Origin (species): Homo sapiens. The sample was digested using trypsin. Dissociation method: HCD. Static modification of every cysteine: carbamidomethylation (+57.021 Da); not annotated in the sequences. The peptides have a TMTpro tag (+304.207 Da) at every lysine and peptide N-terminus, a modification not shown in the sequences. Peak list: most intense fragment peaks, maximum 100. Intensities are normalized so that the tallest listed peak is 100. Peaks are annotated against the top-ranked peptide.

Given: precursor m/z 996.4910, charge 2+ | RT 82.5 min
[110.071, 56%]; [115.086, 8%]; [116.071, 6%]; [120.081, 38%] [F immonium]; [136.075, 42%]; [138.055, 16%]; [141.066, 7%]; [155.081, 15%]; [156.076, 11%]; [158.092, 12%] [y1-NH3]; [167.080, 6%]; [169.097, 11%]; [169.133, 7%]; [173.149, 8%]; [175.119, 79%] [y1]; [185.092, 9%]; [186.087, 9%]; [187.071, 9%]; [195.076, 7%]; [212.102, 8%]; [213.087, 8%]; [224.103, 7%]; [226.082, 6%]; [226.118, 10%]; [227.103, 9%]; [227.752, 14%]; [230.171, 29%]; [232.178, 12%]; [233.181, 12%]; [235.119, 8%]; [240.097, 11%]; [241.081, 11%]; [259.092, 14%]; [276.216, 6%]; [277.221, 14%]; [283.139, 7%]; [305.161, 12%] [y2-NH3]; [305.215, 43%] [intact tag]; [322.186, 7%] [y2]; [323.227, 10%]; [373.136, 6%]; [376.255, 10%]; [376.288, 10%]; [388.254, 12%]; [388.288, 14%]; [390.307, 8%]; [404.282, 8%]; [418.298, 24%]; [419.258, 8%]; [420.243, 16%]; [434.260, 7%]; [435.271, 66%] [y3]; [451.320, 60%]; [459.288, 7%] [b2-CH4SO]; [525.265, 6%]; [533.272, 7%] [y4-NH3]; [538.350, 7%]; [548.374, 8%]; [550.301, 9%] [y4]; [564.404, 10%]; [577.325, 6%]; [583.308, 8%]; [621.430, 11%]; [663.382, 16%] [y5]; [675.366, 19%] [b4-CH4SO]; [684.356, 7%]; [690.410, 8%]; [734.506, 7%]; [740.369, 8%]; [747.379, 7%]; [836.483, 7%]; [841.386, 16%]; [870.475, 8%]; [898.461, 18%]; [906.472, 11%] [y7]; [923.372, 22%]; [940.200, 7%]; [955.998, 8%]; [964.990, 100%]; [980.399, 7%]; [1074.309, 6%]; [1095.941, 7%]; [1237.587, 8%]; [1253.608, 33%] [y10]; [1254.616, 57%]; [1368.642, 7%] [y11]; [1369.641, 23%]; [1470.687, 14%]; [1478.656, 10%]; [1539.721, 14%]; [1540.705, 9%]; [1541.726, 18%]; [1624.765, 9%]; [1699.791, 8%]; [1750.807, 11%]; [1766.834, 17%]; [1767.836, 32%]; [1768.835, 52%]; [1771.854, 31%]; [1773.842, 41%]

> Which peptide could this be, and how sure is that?
M[Oxidation]ATDFAENELDLFR
Assignment confidence: almost certain, 99%

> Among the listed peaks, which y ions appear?
y1, y2, y3, y4, y5, y7, y10 and y11.

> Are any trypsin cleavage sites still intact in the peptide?
None present.

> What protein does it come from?
Non-structural maintenance of chromosomes element 1 homolog (NSMCE1, Q8WV22), residues 97 to 110.